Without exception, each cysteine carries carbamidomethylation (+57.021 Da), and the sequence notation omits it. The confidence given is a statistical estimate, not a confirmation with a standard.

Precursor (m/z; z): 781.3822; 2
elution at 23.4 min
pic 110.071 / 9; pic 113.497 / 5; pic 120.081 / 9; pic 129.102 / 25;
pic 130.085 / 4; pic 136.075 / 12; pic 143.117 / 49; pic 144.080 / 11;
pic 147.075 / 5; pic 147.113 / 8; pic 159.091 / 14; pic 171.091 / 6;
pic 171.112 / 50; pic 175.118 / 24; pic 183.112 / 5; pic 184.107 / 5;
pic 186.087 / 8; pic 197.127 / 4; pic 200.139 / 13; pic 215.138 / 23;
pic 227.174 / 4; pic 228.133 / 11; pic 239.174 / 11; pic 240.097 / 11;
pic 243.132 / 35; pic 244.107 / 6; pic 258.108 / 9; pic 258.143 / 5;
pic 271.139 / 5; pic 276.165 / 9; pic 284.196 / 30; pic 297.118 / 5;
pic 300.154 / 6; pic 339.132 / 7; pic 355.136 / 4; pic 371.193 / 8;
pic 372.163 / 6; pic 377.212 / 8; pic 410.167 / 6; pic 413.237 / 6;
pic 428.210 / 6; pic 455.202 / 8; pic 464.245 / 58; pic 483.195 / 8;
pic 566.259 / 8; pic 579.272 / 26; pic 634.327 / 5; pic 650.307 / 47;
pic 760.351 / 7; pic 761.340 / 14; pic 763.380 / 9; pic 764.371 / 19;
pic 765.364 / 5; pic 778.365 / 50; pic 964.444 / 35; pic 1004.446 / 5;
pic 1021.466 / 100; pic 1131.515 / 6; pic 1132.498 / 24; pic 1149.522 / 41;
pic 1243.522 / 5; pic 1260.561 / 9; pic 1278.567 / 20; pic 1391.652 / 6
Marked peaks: a2 143.12, W immonium 159.09, b2 171.11, y1 175.12, internal QG 186.09, internal LE-28 215.14, internal IL 227.17, internal EQ-18 240.10, internal LE 243.13, internal GW 244.11, internal EQ 258.11, y2 276.17, b3 284.20, internal LEQ 371.19, internal QGW 372.16, y3 377.21, b4 413.24, internal LEQG 428.21, y4 464.25, y10-18^2 566.26, y5 579.27, y6 650.31, y7-18 760.35, y7-17 761.34, y7 778.37, y8 964.44, y9-17 1004.45, y9 1021.47, y10-18 1131.52, y10-17 1132.50, y10 1149.52, y11-18 1260.56, y11 1278.57, y12 1391.65
Candidate: GILEQGWQADSTTR
Match probability: 0.99
Close rivals: none
Chemical formula: C66H104N20O24
Theoretical neutral mass: 1560.7532 Da
Share of listed intensity explained: 76%
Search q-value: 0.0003
Protein match: COP9 signalosome complex subunit 8 (COPS8, Q99627)
Residues: 147-160
Neutral mass: 1560.750 Da

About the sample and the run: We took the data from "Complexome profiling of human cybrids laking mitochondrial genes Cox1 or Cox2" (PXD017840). The sample analysed here came from Homo sapiens. The sample: run type: fraction series; strain: 143B osteosarcoma-derived cybrid; genotype: lacking mitochondrial MT-CO2 (Cox2); extract: blue-native gel slice, in-gel tryptic digest; fraction: 31. Digestion protease: trypsin. Instrument used: Q Exactive. Fragmentation used: HCD.